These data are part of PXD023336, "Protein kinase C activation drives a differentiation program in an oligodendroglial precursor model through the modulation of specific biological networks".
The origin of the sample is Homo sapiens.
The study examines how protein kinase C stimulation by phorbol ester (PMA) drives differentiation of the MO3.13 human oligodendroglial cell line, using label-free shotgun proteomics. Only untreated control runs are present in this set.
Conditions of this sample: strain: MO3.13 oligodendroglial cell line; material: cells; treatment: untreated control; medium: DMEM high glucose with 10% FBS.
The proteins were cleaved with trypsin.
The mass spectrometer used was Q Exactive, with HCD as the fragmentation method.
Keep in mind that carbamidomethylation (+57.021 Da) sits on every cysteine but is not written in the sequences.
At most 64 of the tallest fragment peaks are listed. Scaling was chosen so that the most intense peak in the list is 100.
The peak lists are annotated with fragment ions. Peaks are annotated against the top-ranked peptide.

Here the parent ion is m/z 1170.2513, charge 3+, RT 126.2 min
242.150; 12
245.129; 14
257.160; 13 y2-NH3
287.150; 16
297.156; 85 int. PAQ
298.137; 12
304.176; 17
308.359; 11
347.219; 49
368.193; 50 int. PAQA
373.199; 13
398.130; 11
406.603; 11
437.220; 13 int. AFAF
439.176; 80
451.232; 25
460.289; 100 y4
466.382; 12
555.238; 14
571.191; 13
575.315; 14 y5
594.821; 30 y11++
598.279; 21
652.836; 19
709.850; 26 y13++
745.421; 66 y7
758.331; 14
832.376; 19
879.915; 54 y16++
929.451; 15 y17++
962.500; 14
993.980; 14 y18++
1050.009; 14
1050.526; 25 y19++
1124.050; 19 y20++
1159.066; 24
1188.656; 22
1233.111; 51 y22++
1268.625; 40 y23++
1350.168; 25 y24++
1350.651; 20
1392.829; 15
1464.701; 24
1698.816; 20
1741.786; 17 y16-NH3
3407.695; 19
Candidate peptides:
1. VLPAQATEYAFAFIQ(+0.98)VPQDDDARTDAVDSVVR: 90%
PTMs: deamidation on Q15
Elemental formula: C155H238N40O53
Precursor mass error: +4.6 ppm
From protein: Staphylococcal nuclease domain-containing protein 1 (SND1, Q7KZF4)
Measured neutral mass: 3507.732 Da
Order not shown by the fragments: V1-E8, F11-A12, P17-D19, A22-D25, A26-V27, S29-R32